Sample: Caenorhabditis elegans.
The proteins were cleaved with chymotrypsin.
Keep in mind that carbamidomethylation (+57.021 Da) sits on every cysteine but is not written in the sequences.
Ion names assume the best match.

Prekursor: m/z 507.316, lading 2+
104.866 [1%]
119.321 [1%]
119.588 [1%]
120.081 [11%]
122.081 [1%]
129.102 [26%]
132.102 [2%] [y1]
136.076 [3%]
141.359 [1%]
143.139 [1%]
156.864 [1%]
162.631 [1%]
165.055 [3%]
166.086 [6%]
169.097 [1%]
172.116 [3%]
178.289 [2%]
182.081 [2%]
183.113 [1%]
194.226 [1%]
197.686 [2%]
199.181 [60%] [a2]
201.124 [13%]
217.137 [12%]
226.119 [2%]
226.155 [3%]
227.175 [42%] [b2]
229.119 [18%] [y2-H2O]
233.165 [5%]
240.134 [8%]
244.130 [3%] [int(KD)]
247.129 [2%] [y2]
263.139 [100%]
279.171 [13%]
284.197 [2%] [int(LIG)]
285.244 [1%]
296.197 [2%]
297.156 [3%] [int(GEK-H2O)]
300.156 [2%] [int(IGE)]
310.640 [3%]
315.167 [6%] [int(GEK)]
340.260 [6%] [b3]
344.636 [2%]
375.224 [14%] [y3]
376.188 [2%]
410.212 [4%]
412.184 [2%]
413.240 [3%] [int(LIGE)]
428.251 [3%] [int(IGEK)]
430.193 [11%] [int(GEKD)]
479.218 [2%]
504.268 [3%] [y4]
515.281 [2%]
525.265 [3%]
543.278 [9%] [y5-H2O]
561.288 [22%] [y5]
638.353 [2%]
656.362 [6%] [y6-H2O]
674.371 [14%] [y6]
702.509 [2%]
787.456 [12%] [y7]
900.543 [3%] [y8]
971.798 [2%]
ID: LLLIGEKDL
Confidence in the match: 0.99
Close rivals: nothing close
Formula: C47H84N10O14
Bonds covered: 8 of 8
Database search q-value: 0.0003
Taxon: Caenorhabditis elegans
Precursor neutral mass: 1012.617 Da
Order not fixed by the main ion series: none